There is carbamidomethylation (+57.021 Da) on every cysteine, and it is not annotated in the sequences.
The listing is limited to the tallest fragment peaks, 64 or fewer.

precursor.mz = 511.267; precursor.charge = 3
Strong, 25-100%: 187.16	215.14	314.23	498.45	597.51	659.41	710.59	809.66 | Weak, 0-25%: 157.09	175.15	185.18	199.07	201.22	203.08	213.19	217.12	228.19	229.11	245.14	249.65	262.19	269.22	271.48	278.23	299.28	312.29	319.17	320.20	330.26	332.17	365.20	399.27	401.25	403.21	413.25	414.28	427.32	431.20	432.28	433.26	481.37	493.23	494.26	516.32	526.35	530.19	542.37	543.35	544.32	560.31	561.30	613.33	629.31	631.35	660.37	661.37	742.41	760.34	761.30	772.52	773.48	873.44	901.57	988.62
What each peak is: y2+ 262.19 | y3+ 319.17 | y4+ 432.28 | y5+ 560.31 | y6+ 659.41 | y6++ 330.26 | y7+ 772.52 | y8+ 901.57 | y9+ 988.62 | b2+ 203.08 | b3+ 332.17 | b4+ 431.20 | b6+ 631.35 | b7+ 760.34 | b8+ 873.44 | y2-NH3+ 245.14 | y5-NH3+ 543.35 | b2-H2O+ 185.18 | b4-H2O+ 413.25 | b5-H2O+ 526.35 | b6-H2O+ 613.33 | a2+ 175.15 | a5+ 516.32 | y4+ isotope 433.26 | y5+ isotope 561.30 | y6+ isotope 660.37 | b7+ isotope 761.30 | y7+ isotope 773.48
Proposed peptide: SDEVLSELVQLGDK 0.99
PTMs: none; Elemental formula: C65H110N16O26; Backbone bonds with an ion: 11 of 13

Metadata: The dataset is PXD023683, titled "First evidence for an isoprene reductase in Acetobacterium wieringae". Experimental condition: organism: enrichment culture (Acetobacterium wieringae and Comamonas sp.); material: cells; medium: H2/bicarbonate minimal medium; treatment: isoprene; time: 10 days. The protease here was trypsin. The peptide ions were fragmented by HCD; the mass spectrometer was Orbitrap Fusion Lumos. Fragment tolerance: 0.5 m/z.